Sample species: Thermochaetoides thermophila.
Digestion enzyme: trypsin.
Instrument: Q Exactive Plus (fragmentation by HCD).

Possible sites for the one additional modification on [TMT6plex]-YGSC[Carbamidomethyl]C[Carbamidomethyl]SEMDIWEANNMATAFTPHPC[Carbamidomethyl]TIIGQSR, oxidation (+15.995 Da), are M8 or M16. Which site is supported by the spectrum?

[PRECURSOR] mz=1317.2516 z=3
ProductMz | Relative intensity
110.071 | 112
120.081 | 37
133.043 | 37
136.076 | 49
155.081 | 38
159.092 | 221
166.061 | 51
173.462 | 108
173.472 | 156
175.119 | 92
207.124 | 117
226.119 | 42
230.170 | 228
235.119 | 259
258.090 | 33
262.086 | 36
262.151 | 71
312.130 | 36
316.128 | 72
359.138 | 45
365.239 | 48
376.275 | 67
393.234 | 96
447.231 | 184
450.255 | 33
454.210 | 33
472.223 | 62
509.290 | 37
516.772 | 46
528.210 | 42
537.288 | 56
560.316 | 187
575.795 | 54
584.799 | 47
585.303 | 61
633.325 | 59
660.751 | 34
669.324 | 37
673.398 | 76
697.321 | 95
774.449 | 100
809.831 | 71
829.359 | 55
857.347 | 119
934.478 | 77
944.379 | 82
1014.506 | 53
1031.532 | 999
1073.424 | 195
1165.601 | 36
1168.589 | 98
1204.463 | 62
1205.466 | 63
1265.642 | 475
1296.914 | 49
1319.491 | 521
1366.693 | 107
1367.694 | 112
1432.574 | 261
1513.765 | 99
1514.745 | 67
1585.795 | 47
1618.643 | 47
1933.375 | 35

The position is M16, as in [TMT6plex]-YGSC[Carbamidomethyl]C[Carbamidomethyl]SEMDIWEANNM[Oxidation]ATAFTPHPC[Carbamidomethyl]TIIGQSR. b8 at 1204.463, b9 at 1319.491 and b10 at 1432.574 can be explained by M16 but not by M8.

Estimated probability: 99%
Annotated peaks:
m/z 1031.53: y9
m/z 1319.49: b9
m/z 1265.64: y11
m/z 1432.57: b10
m/z 235.12: int PH
m/z 230.17: cleaved tag
m/z 159.09: immonium W
m/z 1073.42: b7
m/z 560.32: y5
m/z 447.23: y4
m/z 857.35: b5
m/z 207.12: int PH-CO
m/z 1367.69: y12 M+1
m/z 110.07: immonium H
m/z 1366.69: y12
m/z 774.45: y7
m/z 1513.77: y13
m/z 1168.59: y10
m/z 393.23: b1
m/z 697.32: b4
m/z 175.12: y1
m/z 944.38: b6
m/z 934.48: y8
m/z 673.40: y6
m/z 316.13: int WE
m/z 262.15: y2
m/z 1205.47: b8 M+1
m/z 1204.46: b8
m/z 472.22: int PC[Carbamidomethyl]TI
m/z 585.30: int PC[Carbamidomethyl]TII
m/z 633.33: y11^2+
m/z 537.29: b3
m/z 829.36: a5
m/z 575.80: y10-H2O^2+
m/z 1014.51: y9-NH3
m/z 136.08: immonium Y
m/z 365.24: a1
m/z 1618.64: b11
m/z 584.80: y10^2+
m/z 359.14: int PC[Carbamidomethyl]T
m/z 120.08: immonium F
m/z 509.29: a3
m/z 133.04: immonium C(cam)
m/z 669.32: a4
m/z 262.09: int NM[Oxidation]
m/z 258.09: int PC[Carbamidomethyl]
m/z 450.26: b2